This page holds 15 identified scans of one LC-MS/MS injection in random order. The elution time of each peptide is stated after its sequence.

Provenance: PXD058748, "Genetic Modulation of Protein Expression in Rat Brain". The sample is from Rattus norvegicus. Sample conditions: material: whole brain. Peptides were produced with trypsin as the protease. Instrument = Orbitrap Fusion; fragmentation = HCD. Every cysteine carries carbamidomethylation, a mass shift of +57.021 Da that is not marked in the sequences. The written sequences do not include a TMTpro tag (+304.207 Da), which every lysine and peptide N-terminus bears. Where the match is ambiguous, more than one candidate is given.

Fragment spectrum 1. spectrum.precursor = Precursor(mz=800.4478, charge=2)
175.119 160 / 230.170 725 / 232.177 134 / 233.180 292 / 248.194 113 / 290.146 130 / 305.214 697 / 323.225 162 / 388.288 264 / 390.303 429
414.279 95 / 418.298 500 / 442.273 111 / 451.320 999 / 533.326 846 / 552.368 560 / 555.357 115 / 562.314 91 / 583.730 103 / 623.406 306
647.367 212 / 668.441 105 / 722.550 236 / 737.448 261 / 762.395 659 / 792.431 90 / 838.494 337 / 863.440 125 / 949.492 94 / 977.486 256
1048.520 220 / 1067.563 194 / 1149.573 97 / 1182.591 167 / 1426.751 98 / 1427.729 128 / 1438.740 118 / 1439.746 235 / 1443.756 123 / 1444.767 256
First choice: LDNDTNATK
Confidence: 0.99
Peak labels:
tag ion	305.214
a1	390.303
b1	418.298
y1	451.320
b2	533.326
y2	552.368
y3	623.406
b3	647.367
y4	737.448
b4	762.395
y5	838.494
b5	863.440
a6	949.492
b6	977.486
b7	1048.520
y7	1067.563
b8	1149.573
y8	1182.591
Recorded at 21.2 min

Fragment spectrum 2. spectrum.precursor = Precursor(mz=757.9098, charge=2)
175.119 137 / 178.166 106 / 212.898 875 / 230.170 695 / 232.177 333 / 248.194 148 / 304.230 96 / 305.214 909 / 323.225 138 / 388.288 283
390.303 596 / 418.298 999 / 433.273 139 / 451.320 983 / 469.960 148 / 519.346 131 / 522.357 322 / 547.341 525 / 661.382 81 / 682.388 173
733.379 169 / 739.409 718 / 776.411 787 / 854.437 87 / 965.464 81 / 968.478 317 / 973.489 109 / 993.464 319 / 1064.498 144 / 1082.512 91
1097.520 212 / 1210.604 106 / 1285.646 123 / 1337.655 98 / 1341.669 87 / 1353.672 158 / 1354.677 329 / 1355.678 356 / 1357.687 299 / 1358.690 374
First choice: LEGGDGCAK
Confidence: 0.99
Peak labels:
tag ion	305.214
a1	390.303
b1	418.298
y1	451.320
a2	519.346
y2	522.357
b2	547.341
b4	661.382
y3	682.388
y4	739.409
b5	776.411
y5	854.437
a7	965.464
y7	968.478
b7	993.464
b8	1064.498
y8	1097.520
Recorded at 20.8 min

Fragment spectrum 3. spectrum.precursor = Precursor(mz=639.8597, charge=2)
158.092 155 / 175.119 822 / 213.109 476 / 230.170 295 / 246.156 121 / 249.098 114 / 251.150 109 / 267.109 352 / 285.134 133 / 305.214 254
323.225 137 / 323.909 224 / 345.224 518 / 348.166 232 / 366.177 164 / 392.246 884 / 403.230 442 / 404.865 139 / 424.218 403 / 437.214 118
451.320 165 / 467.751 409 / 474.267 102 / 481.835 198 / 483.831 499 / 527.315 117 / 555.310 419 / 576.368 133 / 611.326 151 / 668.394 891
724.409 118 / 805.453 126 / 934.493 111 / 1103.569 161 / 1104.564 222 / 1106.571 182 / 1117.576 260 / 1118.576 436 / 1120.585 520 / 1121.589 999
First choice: SYIHEVAR
Confidence: 0.99
Peak labels:
y1-NH3	158.092
y1	175.119
y2	246.156
int HE-H2O	249.098
int IH	251.150
int HE	267.109
tag ion	305.214
y3	345.224
int HEV-H2O	348.166
int HEV	366.177
b1	392.246
b4^2+	403.230
int HEVA	437.214
b5^2+	467.751
y4	474.267
a2	527.315
b2	555.310
y5	611.326
b3	668.394
y6	724.409
b4	805.453
b5	934.493
Recorded at 15.2 min

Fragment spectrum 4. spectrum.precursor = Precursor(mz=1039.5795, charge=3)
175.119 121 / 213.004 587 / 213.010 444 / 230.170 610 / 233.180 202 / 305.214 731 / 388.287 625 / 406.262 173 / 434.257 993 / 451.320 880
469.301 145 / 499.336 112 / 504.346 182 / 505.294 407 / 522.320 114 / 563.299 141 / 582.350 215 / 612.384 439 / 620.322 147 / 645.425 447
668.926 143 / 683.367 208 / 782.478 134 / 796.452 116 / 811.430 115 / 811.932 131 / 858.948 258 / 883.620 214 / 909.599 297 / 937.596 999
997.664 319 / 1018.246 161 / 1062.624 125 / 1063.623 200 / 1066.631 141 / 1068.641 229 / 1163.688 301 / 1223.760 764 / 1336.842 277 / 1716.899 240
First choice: EAKPEPM(ox)EEDLPENKK
Confidence: 0.99
Peak labels:
tag ion	305.214
a1	406.262
b1	434.257
y1	451.320
b3^2+	469.301
y3^2+	499.336
int AK	504.346
b2	505.294
b5^2+	582.350
y5^2+	612.384
y6^2+	668.926
y2	883.620
a3	909.599
b3	937.596
y3	997.664
prec-CH4SO^3+	1018.246
b5	1163.688
y5	1223.760
y6	1336.842
b10-CH4SO	1716.899
Recorded at 33.2 min

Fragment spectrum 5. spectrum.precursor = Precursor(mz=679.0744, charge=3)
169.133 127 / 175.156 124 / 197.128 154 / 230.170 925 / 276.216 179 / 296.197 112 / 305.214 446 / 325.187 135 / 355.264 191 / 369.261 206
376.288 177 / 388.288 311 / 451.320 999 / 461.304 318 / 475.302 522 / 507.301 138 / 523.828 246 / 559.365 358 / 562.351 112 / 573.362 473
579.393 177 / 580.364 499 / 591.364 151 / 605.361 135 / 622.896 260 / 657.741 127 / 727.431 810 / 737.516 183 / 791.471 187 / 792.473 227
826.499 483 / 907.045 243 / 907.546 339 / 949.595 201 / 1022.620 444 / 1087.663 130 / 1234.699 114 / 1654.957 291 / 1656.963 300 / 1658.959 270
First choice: KM(ox)EPVVFEK
Confidence: 0.99
Peak labels:
int PVV	296.197
tag ion	305.214
b1^2+	369.261
y1	451.320
b3^2+	507.301
y2-H2O	562.351
y2	580.364
b5^2+	605.361
prec-CH4SO^3+	657.741
y3	727.431
b1	737.516
y4	826.499
b3-CH4SO	949.595
y6	1022.620
y8-CH4SO	1234.699
Recorded at 42.7 min

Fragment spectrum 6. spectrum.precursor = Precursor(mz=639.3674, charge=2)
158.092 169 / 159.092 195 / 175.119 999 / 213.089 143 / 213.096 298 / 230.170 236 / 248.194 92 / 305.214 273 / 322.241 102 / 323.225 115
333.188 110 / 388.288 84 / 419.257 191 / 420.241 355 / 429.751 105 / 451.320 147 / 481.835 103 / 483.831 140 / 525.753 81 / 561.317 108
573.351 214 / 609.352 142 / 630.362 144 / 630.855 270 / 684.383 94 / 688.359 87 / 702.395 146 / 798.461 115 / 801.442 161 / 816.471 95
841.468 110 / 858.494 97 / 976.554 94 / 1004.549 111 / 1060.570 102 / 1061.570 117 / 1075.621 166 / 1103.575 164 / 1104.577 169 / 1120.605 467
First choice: DRELWVR
Confidence: 0.98
Peak labels:
y1-NH3	158.092
imm(W)	159.092
y1	175.119
tag ion	305.214
b1	420.241
y6^2+	429.751
y4	573.351
prec-H2O^2+	630.362
prec-NH3^2+	630.855
y5-H2O	684.383
b3-NH3	688.359
y5	702.395
b4-NH3	801.442
y6-NH3	841.468
y6	858.494
a5	976.554
b5	1004.549
Recorded at 23.3 min

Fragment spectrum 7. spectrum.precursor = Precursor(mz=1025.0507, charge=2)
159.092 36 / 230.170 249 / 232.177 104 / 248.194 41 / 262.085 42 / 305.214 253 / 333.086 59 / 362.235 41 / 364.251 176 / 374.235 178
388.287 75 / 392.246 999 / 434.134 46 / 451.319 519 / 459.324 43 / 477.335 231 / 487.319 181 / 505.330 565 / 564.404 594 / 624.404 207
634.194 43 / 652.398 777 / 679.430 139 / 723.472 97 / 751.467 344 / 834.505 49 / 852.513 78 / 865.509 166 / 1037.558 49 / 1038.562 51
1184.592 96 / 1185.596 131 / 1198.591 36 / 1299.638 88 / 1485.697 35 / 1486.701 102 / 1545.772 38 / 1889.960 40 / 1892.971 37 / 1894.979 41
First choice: SIFVTCGDWDLK
Confidence: 0.99
Peak labels:
imm(W)	159.092
int TC	262.085
tag ion	305.214
int CGD	333.086
a1	364.251
b1	392.246
int TCGD	434.134
y1	451.319
a2	477.335
b2-H2O	487.319
b2	505.330
y2	564.404
a3	624.404
b3	652.398
y3	679.430
a4	723.472
b4	751.467
b5-H2O	834.505
b5	852.513
y4	865.509
y6	1037.558
y6 13C	1038.562
b8	1184.592
b8 13C	1185.596
b10	1485.697
Recorded at 78.5 min

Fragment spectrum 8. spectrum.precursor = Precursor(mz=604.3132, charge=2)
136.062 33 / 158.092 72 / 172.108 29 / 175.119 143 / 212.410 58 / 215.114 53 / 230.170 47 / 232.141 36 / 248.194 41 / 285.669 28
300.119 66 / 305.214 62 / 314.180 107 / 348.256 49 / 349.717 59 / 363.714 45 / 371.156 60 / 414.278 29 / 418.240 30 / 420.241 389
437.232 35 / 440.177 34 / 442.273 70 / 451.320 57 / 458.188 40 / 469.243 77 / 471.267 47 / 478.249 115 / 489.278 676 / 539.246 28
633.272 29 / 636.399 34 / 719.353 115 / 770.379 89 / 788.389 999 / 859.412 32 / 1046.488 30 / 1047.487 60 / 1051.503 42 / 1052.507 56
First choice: DPSDASVGR
Confidence: 0.98
Peak labels:
y1-NH3	158.092
y1	175.119
y2-NH3	215.114
y2	232.141
int PSD	300.119
tag ion	305.214
y3-NH3	314.180
int PSDA	371.156
y4	418.240
b1	420.241
int PSDAS	458.188
y5-H2O	471.267
y5	489.278
b4	719.353
y8-H2O	770.379
y8	788.389
b6-H2O	859.412
Recorded at 10.8 min

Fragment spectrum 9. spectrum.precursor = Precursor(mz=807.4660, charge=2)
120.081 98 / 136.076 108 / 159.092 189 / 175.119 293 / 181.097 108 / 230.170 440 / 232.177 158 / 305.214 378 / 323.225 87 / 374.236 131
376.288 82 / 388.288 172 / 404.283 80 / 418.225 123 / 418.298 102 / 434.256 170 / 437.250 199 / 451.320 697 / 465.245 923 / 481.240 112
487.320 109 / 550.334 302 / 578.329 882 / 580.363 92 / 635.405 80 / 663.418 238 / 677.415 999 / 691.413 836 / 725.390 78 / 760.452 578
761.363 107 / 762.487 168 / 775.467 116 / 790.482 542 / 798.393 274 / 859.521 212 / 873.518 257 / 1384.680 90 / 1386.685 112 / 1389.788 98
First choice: CIIVM(ox)PEK
Confidence: 0.99
Peak labels:
tag ion	305.214
a1	437.250
y1	451.320
b1	465.245
a2	550.334
b2	578.329
y2	580.363
a3	663.418
y3	677.415
b3	691.413
y4-CH4SO	760.452
a4	762.487
prec-CH4SO^2+	775.467
b4	790.482
y5-CH4SO	859.521
b5-CH4SO	873.518
Recorded at 46.1 min

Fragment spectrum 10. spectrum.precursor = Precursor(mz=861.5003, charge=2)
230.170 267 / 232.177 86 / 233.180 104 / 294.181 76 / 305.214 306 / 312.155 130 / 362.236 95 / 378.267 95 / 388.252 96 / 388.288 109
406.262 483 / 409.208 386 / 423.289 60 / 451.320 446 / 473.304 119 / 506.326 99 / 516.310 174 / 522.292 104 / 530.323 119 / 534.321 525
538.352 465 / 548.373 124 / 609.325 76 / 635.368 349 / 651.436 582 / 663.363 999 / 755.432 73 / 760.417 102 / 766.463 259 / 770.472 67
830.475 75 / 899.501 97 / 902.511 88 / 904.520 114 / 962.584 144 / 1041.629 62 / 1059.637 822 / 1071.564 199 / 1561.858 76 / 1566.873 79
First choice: TQEPPVDLSK
Confidence: 0.99
Peak labels:
int PPV	294.181
tag ion	305.214
int PVD	312.155
a1	378.267
b1	406.262
int PPVD	409.208
y1	451.320
a2	506.326
b2-H2O	516.310
int PPVDL	522.292
y7^2+	530.323
b2	534.321
y2	538.352
int PPVDLS	609.325
a3	635.368
y3	651.436
b3	663.363
b4	760.417
y4	766.463
y6	962.584
y7-H2O	1041.629
y7	1059.637
b7	1071.564
Recorded at 41.8 min

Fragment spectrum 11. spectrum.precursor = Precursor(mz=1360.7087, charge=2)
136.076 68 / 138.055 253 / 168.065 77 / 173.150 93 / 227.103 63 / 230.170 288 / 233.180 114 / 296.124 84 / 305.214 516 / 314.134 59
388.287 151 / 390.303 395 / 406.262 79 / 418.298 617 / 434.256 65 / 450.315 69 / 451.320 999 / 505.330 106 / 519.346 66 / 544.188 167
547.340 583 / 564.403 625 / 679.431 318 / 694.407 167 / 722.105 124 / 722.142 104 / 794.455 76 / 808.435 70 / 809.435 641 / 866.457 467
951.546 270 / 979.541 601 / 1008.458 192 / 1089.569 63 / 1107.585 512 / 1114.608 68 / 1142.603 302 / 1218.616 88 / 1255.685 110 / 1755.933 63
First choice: LEFDGLYITEQPSEDDIK
Confidence: 0.99
Peak labels:
imm(Y)	136.076
int PSE-H2O	296.124
tag ion	305.214
int PSE	314.134
a1	390.303
b1	418.298
y1	451.320
a2	519.346
int PSEDD	544.188
b2	547.340
y2	564.403
y3	679.431
b3	694.407
y4	794.455
b4	809.435
b5	866.457
a6	951.546
b6	979.541
y7-H2O	1089.569
y7	1107.585
a7	1114.608
b7	1142.603
y8-NH3	1218.616
b8	1255.685
Recorded at 81.9 min

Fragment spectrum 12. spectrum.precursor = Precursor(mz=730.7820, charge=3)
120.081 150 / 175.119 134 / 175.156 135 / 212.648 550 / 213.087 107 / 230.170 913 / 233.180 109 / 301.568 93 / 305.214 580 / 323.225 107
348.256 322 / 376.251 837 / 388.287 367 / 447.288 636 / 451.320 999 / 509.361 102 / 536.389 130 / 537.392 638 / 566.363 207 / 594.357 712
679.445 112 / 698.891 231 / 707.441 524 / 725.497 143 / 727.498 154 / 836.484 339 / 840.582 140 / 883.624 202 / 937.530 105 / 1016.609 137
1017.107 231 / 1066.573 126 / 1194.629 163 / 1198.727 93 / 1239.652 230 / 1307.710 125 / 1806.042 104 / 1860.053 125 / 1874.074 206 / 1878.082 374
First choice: AAFLETEQLKK
Confidence: 0.99
Peak labels:
imm(F)	120.081
tag ion	305.214
a1	348.256
b1	376.251
b2	447.288
y1	451.320
a3	566.363
b3	594.357
a4	679.445
b4	707.441
b5	836.484
y2	883.624
b6	937.530
b7	1066.573
b8	1194.629
b9	1307.710
Recorded at 56.3 min

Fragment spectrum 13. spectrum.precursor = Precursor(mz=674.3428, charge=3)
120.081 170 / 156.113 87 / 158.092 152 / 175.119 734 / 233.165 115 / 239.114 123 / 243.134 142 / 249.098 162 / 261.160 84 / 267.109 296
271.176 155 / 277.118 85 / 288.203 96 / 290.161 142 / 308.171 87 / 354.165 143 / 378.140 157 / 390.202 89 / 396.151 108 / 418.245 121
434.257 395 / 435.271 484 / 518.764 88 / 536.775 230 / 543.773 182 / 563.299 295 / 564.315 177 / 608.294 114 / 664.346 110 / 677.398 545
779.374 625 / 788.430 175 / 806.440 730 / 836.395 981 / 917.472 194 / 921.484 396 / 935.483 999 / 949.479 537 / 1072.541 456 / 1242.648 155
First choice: EETDGLHEELEFIR
Confidence: 0.99
Peak labels:
imm(F)	120.081
y1-NH3	158.092
y1	175.119
int FI-CO	233.165
int HE-CO	239.114
int EL	243.134
int HE-H2O	249.098
int FI	261.160
int HE	267.109
y2-NH3	271.176
int EF	277.118
y2	288.203
int GLH	308.171
int HEE-H2O	378.140
int LEF	390.202
int HEE	396.151
y3-NH3	418.245
b1	434.257
y3	435.271
y8^2+	536.775
b7^2+	543.773
b2	563.299
y4	564.315
b8^2+	608.294
b3	664.346
y5	677.398
b4	779.374
y6-H2O	788.430
y6	806.440
b5	836.395
y7-H2O	917.472
a6	921.484
y7	935.483
b6	949.479
y8	1072.541
y10	1242.648
Recorded at 55.8 min

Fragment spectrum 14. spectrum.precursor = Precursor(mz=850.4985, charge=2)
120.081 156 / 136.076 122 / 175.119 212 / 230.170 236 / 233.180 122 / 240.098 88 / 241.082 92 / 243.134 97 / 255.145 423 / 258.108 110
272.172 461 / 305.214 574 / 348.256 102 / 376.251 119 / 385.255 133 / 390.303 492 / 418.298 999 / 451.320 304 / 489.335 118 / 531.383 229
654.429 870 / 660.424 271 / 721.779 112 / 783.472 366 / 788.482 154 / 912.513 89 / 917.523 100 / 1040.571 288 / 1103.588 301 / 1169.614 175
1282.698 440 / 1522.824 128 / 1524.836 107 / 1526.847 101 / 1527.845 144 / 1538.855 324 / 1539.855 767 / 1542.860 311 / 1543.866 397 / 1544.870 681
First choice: ILEQEEGVLLPR
Confidence: 0.99
Peak labels:
y1	175.119
int EQ-H2O	240.098
int LE	243.134
y2-NH3	255.145
int EQ	258.108
y2	272.172
tag ion	305.214
y3	385.255
a1	390.303
b1	418.298
b2	531.383
y6	654.429
b3	660.424
y7	783.472
b4	788.482
y8	912.513
b5	917.523
y9	1040.571
b7	1103.588
y10	1169.614
y11	1282.698
Recorded at 71.9 min

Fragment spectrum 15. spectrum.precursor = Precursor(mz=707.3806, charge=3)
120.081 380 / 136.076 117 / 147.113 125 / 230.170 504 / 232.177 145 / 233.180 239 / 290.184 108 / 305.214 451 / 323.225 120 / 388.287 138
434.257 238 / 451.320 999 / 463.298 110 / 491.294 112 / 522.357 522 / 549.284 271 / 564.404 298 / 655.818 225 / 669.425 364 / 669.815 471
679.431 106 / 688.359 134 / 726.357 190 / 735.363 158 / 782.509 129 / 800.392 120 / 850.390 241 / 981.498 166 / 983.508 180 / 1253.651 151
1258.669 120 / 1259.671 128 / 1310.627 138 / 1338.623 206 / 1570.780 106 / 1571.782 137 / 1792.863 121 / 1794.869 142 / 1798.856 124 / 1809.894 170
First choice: EDRFENNELFAK
Confidence: 0.99
Peak labels:
imm(F)	120.081
tag ion	305.214
b1	434.257
y1	451.320
y2	522.357
b2	549.284
y3	669.425
b8^2+	669.815
b3-NH3	688.359
b9^2+	726.357
y4	782.509
b5	981.498
a8	1310.627
b8	1338.623
Recorded at 47.3 min